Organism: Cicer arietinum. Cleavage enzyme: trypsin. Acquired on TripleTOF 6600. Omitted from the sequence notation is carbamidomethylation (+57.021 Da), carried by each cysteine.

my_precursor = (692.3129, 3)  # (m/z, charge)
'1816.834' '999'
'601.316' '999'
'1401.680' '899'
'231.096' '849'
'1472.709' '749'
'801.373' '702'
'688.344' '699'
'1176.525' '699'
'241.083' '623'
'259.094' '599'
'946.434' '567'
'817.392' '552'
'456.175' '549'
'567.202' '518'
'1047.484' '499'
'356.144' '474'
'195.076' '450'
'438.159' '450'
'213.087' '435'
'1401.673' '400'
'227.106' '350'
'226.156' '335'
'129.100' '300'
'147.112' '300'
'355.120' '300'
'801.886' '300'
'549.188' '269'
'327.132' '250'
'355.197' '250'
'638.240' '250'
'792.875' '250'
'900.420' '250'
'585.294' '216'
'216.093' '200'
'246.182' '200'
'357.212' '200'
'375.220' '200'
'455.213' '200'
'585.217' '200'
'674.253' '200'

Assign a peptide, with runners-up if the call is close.
* EENTEAPKETEESPEEVK, very high, 99%

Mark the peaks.
147.11 -> y1, 226.16 -> int PK, 231.10 -> a2, 241.08 -> b2-H2O, 246.18 -> y2, 259.09 -> b2, 355.12 -> b3-H2O, 355.20 -> int PKE, 356.14 -> int PEE, 357.21 -> y3-H2O, 375.22 -> y3, 455.21 -> int PEEV, 456.18 -> b4-H2O, 585.22 -> b5-H2O, 601.32 -> y5, 674.25 -> b6, 688.34 -> y6, 792.88 -> y14-NH3 2+, 801.37 -> y14 2+, 817.39 -> y7, 900.42 -> y16-NH3 2+, 946.43 -> y8, 1047.48 -> y9, 1176.53 -> y10, 1401.67 -> y12, 1472.71 -> y13, 1816.83 -> y16

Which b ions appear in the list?
b2 and b6.

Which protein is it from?
Uncharacterized protein LOC101494711 (LOC101494711, O65742), residues 93 to 110.

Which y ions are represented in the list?
y1, y2, y3, y5, y6, y7, y8, y9, y10, y12, y13, y14 and y16.